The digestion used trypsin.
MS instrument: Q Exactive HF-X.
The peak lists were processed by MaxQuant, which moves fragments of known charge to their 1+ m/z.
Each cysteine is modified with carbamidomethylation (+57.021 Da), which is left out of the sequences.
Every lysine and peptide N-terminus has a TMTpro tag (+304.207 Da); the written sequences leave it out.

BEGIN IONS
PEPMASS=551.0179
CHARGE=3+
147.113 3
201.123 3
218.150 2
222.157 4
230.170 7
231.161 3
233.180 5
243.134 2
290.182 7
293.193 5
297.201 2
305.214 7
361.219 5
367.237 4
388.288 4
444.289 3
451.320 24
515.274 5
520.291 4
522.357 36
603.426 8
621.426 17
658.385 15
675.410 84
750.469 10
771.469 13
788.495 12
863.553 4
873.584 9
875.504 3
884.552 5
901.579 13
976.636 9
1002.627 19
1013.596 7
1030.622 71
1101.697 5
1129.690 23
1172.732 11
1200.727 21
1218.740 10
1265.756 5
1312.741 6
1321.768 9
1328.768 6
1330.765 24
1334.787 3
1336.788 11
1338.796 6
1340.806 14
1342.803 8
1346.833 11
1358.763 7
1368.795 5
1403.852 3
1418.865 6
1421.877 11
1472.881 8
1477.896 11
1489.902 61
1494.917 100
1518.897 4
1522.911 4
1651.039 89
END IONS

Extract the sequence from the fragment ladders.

The uncharged mass of the precursor at m/z 551.0179 (3+) is 1650.032 Da.

In the y series, reading runs from the C-terminus and begins at water plus a proton (19.018):
y1 451.320: +432.302 = K(+304.21)
y2 522.357: +71.037 = A
y3 621.426: +99.069 = V
y4 750.469: +129.043 = E
y5 863.553: +113.084 = L/I
y6 976.636: +113.083 = L/I
From the final y ion to the full peptide (MH+): 674.40 = an open gap

b ladder, read from the N-terminal end, beginning with a proton (1.007):
b 675.410: +674.403 = an open gap
b 788.495: +113.085 = L/I
b 901.579: +113.084 = L/I
b 1030.622: +129.043 = E
b 1129.690: +99.068 = V
b 1200.727: +71.037 = A
Delta mass, final b ion to full peptide (MH+ minus water): 432.30 = K(+304.21)

The steps fix [674.403]LLEVAK, where a mass stands for residues that they leave open. Each L may be isoleucine.

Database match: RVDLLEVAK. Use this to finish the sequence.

(tmtpro)-RVD weighs 674.404, for the gap of 674.403.
Peptide mass: 1650.033 Da (calculated).

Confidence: firm, 99%
Fragment assignments: 231.161 b1 2+, 243.134 LE internal, 305.214 intact tag, 451.320 y1, 522.357 y2, 621.426 y3, 658.385 b3-NH3, 675.410 b3, 750.469 y4, 771.469 b4-NH3, 788.495 b4, 863.553 y5, 873.584 a5, 884.552 b5-NH3, 901.579 b5, 976.636 y6, 1002.627 a6, 1013.596 b6-NH3, 1030.622 b6, 1101.697 a7, 1129.690 b7, 1172.732 a8, 1200.727 b8, 1651.039 precursor